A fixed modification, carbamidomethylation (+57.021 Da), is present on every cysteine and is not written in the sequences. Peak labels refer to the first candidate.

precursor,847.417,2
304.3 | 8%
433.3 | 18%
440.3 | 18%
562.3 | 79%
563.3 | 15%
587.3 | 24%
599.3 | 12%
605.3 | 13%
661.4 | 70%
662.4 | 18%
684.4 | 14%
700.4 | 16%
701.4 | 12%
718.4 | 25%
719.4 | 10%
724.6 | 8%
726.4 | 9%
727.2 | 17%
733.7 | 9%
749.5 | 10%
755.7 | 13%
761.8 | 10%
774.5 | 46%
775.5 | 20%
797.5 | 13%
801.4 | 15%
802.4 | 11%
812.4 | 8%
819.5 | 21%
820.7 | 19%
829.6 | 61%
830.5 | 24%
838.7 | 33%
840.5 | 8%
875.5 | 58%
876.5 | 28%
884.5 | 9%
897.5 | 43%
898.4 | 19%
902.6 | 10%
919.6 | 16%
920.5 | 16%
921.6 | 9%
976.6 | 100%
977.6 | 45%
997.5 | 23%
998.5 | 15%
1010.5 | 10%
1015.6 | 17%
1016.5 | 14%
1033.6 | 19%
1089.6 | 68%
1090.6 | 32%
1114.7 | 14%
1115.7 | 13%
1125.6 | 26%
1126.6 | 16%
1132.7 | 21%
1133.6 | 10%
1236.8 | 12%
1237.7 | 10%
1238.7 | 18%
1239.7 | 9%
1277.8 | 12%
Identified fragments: 304.3 = y2 | 433.3 = y3 | 440.3 = b4-18 | 562.3 = y4 | 563.3 = y4 13C | 587.3 = b5-18 | 605.3 = b5 | 661.4 = y5 | 662.4 = y5 13C | 700.4 = b6-18 | 718.4 = b6 | 719.4 = b6 13C | 733.7 = y12^2 | 774.5 = y6 | 775.5 = y6 13C | 801.4 = b7-18 | 819.5 = b7 | 838.7 = precursor-18^2 | 875.5 = y7 | 876.5 = y7 13C | 902.6 = b8-18 | 920.5 = b8 | 921.6 = b8 13C | 976.6 = y8 | 977.6 = y8 13C | 1015.6 = b9-18 | 1033.6 = b9 | 1089.6 = y9 | 1090.6 = y9 13C | 1114.7 = b10-18 | 1115.7 = b10-18 13C | 1132.7 = b10 | 1133.6 = b10 13C | 1236.8 = y10 | 1237.7 = y10 13C
Putative IDs:
  EVNDFLTTLVEEER [confident]
Elemental formula: C73H116N18O28
Calculated monoisotopic mass: 1692.8206 Da
Explained intensity: 66%
Bond coverage: 10 of 13
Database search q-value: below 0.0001
Protein's organism: Magallana gigas

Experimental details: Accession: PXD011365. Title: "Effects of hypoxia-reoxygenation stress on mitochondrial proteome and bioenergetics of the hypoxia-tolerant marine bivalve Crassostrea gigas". The analysed material came from Magallana gigas. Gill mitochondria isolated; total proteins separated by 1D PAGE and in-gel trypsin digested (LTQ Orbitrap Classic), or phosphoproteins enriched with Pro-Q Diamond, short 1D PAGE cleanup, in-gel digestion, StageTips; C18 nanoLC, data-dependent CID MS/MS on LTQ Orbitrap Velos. Conditions of this sample: material: gill mitochondria; extract: phosphoprotein-enriched mitochondrial proteins. Digestion protease: trypsin. Fragments were measured at unit resolution, so match them within 0.5 m/z.